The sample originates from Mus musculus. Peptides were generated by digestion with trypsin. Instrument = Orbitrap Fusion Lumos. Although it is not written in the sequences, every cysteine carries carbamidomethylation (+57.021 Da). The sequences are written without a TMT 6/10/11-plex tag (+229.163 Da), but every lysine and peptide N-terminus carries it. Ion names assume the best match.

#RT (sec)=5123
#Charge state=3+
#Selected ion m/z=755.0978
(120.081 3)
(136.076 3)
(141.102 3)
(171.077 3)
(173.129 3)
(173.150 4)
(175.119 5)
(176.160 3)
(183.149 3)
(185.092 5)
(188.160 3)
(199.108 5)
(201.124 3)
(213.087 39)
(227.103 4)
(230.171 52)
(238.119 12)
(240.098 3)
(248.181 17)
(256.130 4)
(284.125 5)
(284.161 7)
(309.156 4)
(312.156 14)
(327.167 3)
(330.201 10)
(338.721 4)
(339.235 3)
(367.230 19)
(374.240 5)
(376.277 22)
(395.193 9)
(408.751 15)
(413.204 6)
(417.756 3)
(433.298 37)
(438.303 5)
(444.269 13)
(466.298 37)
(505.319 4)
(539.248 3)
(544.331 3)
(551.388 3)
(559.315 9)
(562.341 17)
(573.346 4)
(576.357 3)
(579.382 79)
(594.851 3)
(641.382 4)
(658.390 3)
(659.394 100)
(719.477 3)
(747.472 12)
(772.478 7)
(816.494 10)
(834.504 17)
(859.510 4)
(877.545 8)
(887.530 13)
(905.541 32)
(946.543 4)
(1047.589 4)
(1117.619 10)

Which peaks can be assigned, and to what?
376.277 is y1 +K | 433.298 is y2 +G | 562.341 is y3 +E | 659.394 is y4 +P | 330.201 is y4^2 | 772.478 is y5 +L | 859.510 is y6 +S | 946.543 is y7 +S | 1047.589 is y8 +T | 367.230 is b1 +H | 466.298 is b2 +V | 579.382 is b3 +L | 338.721 is b4^2 +P | 747.472 is b5 +A | 374.240 is b5^2 | 834.504 is b6 +S | 417.756 is b6^2 | 905.541 is b7 +A | 1117.619 is b9 +PD | 559.315 is b9^2 | 544.331 is y3-H2O | 641.382 is y4-H2O | 816.494 is b6-H2O | 408.751 is b6-H2O^2 | 887.530 is b7-H2O | 444.269 is b7-H2O^2 | 339.235 is a1 | 438.303 is a2 | 551.388 is a3 | 719.477 is a5 | 877.545 is a7 | 173.129 is int VT-CO | 185.092 is int PD-CO | 199.108 is int PE-CO | 201.124 is int VT | 213.087 is int PD | 227.103 is int PE | 238.119 is int PAS-H2O | 256.130 is int PAS | 284.125 is int APD | 312.156 is int PDV | 327.167 is int PASA | 413.204 is int PDVT | 539.248 is int PASAPD | 230.171 is intact tag

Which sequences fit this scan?
HVLPASAPDVTSSLPEGK
Confidence: very high, 99%
Competing matches: none

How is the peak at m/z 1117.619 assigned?
m/z 1117.619: b9, the first 9 residues (HVLPASAPD), charge 1+.

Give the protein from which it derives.
Myosin phosphatase Rho-interacting protein (Mprip, P97434), residues 480 to 497; number of other genes with the same peptide: 2.

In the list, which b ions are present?
b1, b2, b3, b4, b5, b6, b7 and b9.

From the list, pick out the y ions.
y1, y2, y3, y4, y5, y6, y7 and y8.